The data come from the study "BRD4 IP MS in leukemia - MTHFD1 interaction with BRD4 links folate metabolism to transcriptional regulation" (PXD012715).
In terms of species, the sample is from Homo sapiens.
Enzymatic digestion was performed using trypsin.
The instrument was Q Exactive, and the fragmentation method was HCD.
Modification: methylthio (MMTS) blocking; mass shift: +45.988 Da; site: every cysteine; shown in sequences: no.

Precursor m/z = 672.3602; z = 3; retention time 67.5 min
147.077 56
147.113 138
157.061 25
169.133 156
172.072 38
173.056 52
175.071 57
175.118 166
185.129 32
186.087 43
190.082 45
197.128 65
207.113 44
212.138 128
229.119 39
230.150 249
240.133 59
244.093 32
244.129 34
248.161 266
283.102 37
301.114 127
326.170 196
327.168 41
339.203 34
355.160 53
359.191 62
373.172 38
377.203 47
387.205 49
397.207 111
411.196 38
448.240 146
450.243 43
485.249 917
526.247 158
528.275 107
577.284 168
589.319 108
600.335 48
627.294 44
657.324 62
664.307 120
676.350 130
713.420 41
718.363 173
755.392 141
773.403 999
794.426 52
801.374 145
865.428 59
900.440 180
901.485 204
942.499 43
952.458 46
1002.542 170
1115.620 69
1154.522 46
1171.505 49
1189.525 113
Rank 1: DGQKVESGVLTKPVEAETK [99%]
PTMs: none
Theoretical neutral mass: 2014.0582 Da
Precursor error: +0.3 ppm
Cleavages seen: 14 of 18
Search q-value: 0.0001
Precursor neutral mass: 2014.059 Da
Order not fixed by the main ion series: D1-G2, K4-V5, S7-G8, T11-K12
Peaks accounted for: 147.113 is y1 | 169.133 is int PV-28 | 173.056 is b2 | 186.087 is int GQ | 197.128 is int PV | 229.119 is int VE | 230.150 is y2-18 | 244.129 is int SGV | 248.161 is y2 | 283.102 is b3-18 | 301.114 is b3 | 326.170 is int PVE | 359.191 is y3-18 | 373.172 is int VESG | 377.203 is y3 | 387.205 is y7^2 | 397.207 is int PVEA | 411.196 is b4-18 | 448.240 is y4 | 526.247 is int PVEAE | 528.275 is b5 | 577.284 is y5 | 627.294 is int PVEAET | 657.324 is b6 | 676.350 is y6 | 755.392 is y7-18 | 773.403 is y7 | 801.374 is b8 | 900.440 is b9 | 1002.542 is y9 | 1115.620 is y10